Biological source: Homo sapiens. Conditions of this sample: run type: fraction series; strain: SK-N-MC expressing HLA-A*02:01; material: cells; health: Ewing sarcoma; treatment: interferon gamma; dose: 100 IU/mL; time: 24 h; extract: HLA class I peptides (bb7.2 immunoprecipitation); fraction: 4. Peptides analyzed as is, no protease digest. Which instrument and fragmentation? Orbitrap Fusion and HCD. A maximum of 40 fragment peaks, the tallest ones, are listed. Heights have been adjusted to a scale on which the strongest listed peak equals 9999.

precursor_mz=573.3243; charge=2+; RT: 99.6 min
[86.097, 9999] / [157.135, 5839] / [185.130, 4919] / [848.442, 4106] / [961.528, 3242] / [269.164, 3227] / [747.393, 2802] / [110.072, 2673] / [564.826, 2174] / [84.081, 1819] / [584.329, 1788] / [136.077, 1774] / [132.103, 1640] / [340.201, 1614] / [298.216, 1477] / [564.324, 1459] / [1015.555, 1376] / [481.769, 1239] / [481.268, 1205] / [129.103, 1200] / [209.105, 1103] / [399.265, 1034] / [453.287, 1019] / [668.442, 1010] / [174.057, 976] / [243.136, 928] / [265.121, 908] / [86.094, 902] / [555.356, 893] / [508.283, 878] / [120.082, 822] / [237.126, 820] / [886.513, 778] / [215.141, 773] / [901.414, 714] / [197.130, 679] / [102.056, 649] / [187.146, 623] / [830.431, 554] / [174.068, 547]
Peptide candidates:
1. ALLTYMIAHI, high
Formula: C54H88N12O13S | Calculated monoisotopic mass: 1144.6315 Da | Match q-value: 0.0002 | Protein: Thymidylate synthase (TYMS, P04818) | Residues: 231-240 | Organism: Homo sapiens | Measured neutral mass: 1144.634 Da | Residues whose order the peaks leave open: A1-L2
Fragment assignments:
[86.097, 9999] "imm L/I" / [157.135, 5839] "a2" / [185.130, 4919] "b2" / [848.442, 4106] "y7" / [961.528, 3242] "y8" / [269.164, 3227] "y2" / [747.393, 2802] "y6" / [110.072, 2673] "imm H" / [564.826, 2174] "?" / [84.081, 1819] "?" / [584.329, 1788] "y5" / [136.077, 1774] "imm Y" / [132.103, 1640] "y1" / [340.201, 1614] "y3" / [298.216, 1477] "b3" / [564.324, 1459] "parent-H2O²⁺" / [1015.555, 1376] "?" / [481.769, 1239] "y8²⁺+i" / [481.268, 1205] "y8²⁺" / [129.103, 1200] "?" / [209.105, 1103] "int(AH)" / [399.265, 1034] "b4" / [453.287, 1019] "y4" / [668.442, 1010] "?" / [174.057, 976] "?" / [243.136, 928] "?" / [265.121, 908] "int(TY)" / [86.094, 902] "?" / [555.356, 893] "?" / [508.283, 878] "?" / [120.082, 822] "?" / [237.126, 820] "int(TY-CO)" / [886.513, 778] "?" / [215.141, 773] "int(LT)" / [901.414, 714] "?" / [197.130, 679] "int(LT-H2O)" / [102.056, 649] "?" / [187.146, 623] "int(LT-CO)" / [830.431, 554] "y7-H2O" / [174.068, 547] "?"